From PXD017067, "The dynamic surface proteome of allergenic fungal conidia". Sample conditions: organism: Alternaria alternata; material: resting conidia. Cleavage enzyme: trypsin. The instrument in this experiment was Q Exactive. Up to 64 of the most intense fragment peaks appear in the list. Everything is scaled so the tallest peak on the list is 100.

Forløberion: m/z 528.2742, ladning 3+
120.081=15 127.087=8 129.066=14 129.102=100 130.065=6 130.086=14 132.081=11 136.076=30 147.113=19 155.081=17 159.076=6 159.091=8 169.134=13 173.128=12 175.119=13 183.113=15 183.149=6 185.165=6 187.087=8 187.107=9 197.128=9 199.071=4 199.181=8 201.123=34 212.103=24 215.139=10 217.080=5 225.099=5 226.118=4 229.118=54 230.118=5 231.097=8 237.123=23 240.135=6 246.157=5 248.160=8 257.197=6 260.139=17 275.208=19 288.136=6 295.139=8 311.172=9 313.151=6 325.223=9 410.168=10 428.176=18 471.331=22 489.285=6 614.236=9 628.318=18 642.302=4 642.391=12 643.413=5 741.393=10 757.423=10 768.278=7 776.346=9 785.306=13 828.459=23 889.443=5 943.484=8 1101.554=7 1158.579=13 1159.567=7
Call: IDVPGGTDADGNPVKK
How sure: 0.99
PTMs: none; Formula: C67H111N19O25; Calculated mass: 1581.7999 Da; Precursor error: +0.6 ppm; Share of listed intensity explained: 51%; Backbone bonds with an ion: 11 of 15; Measured neutral mass: 1581.801 Da; Residues the ladder does not order: I1-D2, G6-T7, G11-N12, P13-V14
Peak identities:
* 129.10 = y1-H2O
* 229.12 = b2
* 201.12 = a2
* 212.10 = internal PGG
* 828.46 = y8
* 471.33 = y4
* 275.21 = y2
* 147.11 = y1
* 628.32 = y13++
* 428.18 = internal PGGTD
* 130.09 = y1-NH3
* 1158.58 = y12
* 642.39 = y6
* 757.42 = y7
* 325.22 = internal PVK
* 311.17 = internal NPV
* 943.48 = y9
* 1101.55 = y11
* 313.15 = internal PGGT
* 257.20 = y2-H2O